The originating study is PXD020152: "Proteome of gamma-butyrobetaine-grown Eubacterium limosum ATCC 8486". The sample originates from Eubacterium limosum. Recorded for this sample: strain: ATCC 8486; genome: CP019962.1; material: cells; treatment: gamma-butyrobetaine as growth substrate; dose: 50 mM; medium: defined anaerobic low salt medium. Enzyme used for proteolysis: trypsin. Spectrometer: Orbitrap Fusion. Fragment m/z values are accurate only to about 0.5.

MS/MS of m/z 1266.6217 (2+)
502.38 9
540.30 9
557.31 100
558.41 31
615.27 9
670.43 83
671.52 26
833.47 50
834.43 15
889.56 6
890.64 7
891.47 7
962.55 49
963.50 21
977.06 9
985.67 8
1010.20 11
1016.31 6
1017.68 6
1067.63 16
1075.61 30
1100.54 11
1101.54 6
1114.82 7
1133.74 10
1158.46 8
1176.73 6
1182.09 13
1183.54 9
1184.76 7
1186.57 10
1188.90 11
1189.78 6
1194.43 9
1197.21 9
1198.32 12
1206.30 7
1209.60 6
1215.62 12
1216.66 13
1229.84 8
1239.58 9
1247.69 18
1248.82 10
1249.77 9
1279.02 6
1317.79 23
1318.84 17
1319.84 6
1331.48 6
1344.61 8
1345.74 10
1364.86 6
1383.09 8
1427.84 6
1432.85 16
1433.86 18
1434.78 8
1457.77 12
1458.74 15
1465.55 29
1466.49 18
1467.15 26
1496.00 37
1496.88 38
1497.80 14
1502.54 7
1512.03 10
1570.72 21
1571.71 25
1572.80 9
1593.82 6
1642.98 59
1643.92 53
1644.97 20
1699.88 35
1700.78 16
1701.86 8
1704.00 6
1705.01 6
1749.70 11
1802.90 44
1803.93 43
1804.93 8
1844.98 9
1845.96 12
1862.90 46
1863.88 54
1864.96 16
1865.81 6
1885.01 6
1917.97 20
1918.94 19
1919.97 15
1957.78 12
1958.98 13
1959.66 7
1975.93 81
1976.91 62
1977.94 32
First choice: IC[+57.0215]EVLDC[+57.0215]PIDELLEYLPNQAK (firm, 99%)
Calculated monoisotopic mass: 2531.2288 Da; Precursor mass error: +0.0 ppm; Matched intensity: 62%; Cleavages seen: 12 of 20; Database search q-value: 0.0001
Peak annotations: y5 = 557.31; y6 +L = 670.43; y7 +Y = 833.47; y8 +E = 962.55; y9 +L = 1075.61; y11 +EL = 1317.79; y12 +D = 1432.85; y14 +PI = 1642.98; y15 +C[+57.0215] = 1802.90; y16 +D = 1917.97; y17^2 +L = 1016.31; b4 = 502.38; b5 +L = 615.27; b9 = 1100.54; b10 +D = 1215.62; b11 +E = 1344.61; b12 +L = 1457.77; b13 +L = 1570.72; b14 +E = 1699.88; b15 +Y = 1862.90; b16 +L = 1975.93; y5-NH3 = 540.30; b15-H2O = 1844.98; y5+i = 558.41; y6+i = 671.52; y7+i = 834.43; y8+i = 963.50; b9+i = 1101.54; y11+i = 1318.84; y12+i = 1433.86; b13+i = 1571.71; y14+i = 1643.92; b14+i = 1700.78; y15+i = 1803.93; b15+i = 1863.88; y16+i = 1918.94; b16+i = 1976.91